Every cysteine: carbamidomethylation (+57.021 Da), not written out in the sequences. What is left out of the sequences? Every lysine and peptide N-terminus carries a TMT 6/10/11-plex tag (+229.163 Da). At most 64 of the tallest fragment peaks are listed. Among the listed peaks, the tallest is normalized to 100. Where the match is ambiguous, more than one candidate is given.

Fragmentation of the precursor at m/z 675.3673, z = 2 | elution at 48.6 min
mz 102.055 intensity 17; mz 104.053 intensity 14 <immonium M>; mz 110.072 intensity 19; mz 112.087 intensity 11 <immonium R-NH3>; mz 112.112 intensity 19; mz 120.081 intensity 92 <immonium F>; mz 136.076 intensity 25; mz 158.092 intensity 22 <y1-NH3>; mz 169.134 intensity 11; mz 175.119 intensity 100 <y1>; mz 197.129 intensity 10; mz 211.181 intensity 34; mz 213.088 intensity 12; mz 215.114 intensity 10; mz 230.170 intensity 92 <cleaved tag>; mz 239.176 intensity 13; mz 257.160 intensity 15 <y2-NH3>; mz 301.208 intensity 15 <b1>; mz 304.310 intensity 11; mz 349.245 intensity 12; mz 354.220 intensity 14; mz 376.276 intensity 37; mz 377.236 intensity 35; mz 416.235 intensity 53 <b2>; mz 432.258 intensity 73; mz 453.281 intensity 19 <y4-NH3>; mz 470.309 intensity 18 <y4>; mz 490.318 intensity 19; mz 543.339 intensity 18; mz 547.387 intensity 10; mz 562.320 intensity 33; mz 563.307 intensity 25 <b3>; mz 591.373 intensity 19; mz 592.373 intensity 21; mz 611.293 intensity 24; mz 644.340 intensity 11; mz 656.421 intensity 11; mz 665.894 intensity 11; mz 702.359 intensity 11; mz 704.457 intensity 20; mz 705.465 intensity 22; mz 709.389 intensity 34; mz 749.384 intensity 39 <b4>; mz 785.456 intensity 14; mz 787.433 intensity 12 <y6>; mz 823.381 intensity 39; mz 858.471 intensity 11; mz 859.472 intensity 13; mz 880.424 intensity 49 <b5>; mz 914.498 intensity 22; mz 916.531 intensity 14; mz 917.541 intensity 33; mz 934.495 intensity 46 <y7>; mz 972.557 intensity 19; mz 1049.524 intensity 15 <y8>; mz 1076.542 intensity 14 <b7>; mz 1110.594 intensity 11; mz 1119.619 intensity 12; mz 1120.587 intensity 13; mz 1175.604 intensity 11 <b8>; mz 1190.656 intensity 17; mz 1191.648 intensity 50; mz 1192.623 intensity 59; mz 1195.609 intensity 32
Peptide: ADFWMPVVR (firm, 99%)
Modified residues: only the fixed ones; Formula: C61[13C]4H97N14[15N]O14S; Calculated monoisotopic mass: 1348.7165 Da; Precursor mass error: +2.6 ppm; Share of listed intensity explained: 40%; Bond coverage: 7 of 8; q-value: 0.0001; Protein's organism: Rattus norvegicus; Order taken from the database: P6-V7
Probable second peptide in the scan: FLTLPDSLGR (2+), giving y4 432.26, b3 591.37, y6 644.34, b4 704.46, y8 858.47, b6 916.53

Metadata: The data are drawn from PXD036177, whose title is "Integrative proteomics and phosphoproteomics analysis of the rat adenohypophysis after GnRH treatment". The biological material was derived from Rattus norvegicus. The sample: material: adenohypophysis; multiplexed conditions: negative control and GnRH (gonadorelin) treated. Protein cleavage by trypsin. For these measurements the instrument was Q Exactive HF and fragmentation was done by HCD.